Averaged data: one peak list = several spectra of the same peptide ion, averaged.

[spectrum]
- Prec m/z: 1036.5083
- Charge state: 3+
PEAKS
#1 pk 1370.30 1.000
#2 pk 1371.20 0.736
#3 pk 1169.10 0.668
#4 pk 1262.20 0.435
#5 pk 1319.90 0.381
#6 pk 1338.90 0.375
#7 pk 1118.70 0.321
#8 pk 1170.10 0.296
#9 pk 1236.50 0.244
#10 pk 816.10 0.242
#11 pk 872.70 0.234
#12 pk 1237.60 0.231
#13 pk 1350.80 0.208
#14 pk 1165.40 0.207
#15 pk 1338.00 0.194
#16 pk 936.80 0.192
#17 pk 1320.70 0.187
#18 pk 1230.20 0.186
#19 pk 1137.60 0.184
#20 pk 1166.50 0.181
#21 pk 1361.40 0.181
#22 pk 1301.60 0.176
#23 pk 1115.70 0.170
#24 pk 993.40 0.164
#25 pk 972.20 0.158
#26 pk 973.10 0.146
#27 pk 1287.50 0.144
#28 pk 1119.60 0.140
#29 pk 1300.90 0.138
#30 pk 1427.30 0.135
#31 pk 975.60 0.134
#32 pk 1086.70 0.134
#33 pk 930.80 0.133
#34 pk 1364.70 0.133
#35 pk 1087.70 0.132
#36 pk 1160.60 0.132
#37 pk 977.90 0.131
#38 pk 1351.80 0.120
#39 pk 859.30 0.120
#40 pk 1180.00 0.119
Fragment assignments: 993.40: y9 | 1165.40: y11 +TA | 1236.50: y12 +A | 1364.70: y13 +Q | 1118.70: y21++ | 1169.10: y22++ +T | 1262.20: y23++ +W | 1319.90: y24++ +D | 1370.30: y25++ +T | 816.10: b15++ | 872.70: b16++ +I | 936.80: b17++ +Q | 972.20: b18++ +A | 1115.70: b21++ +TAD | 1180.00: b22++ +E | 1301.60: b24++ +LE | 1350.80: b25++ +V | 1166.50: y11 M+1 | 1237.60: y12 M+1
Peptide call: LAAITDWTAENVHHAIQATADELEVGM(ox)GK
Probability correct: 99%
Lower-ranked matches: none found
Molecular formula: C134H211N37O46S | Theoretical neutral mass: 3106.5030 Da | Species: Escherichia coli

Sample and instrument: The sample material stems from Escherichia coli. The data were collected using CID fragmentation. Fragment masses are of low resolution, good to about 0.5 m/z.